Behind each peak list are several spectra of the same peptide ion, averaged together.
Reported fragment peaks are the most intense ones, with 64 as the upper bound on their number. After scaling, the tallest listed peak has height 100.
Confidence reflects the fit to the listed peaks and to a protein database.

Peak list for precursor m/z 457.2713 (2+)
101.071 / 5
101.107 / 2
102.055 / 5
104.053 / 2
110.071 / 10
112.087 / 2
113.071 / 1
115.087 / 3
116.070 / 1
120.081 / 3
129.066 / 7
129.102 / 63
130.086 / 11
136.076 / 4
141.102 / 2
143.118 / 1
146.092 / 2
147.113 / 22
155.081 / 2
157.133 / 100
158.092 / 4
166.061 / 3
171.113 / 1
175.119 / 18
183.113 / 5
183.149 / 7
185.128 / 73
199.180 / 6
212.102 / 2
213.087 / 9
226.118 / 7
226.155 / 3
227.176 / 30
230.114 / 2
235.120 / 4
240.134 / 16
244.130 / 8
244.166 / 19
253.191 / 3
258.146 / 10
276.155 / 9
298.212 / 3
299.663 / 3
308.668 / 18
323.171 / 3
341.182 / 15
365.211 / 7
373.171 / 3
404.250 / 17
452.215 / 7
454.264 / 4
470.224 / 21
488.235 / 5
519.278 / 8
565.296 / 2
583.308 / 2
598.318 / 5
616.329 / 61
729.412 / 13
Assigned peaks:
147.113	y1 +K
276.155	y2 +E
404.250	y3 +K
519.278	y4 +D
616.329	y5 +P
308.668	y5++
729.412	y6 +L
365.211	y6++
185.128	b2 +AL
298.212	b3 +L
129.102	y1-H2O
130.086	y1-NH3
258.146	y2-H2O
598.318	y5-H2O
299.663	y5-H2O++
157.133	a2
199.180	internal LL-CO
213.087	internal PD
227.176	internal LL
244.130	internal DK
341.182	internal PDK
373.171	internal DKE
454.264	internal LPDK
470.224	internal PDKE
101.107	immonium K
102.055	immonium E
First choice: ALLPDKEK, probability 0.99
Mods: none | Bond coverage: 6 of 7 | From protein: Cysteine desulfuration protein SufE (sufE, P76194) | Location: 2-9 | Residues the ladder does not order: A1-L2

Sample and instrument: The origin of the sample is Escherichia coli. The technique used to fragment the peptides was HCD.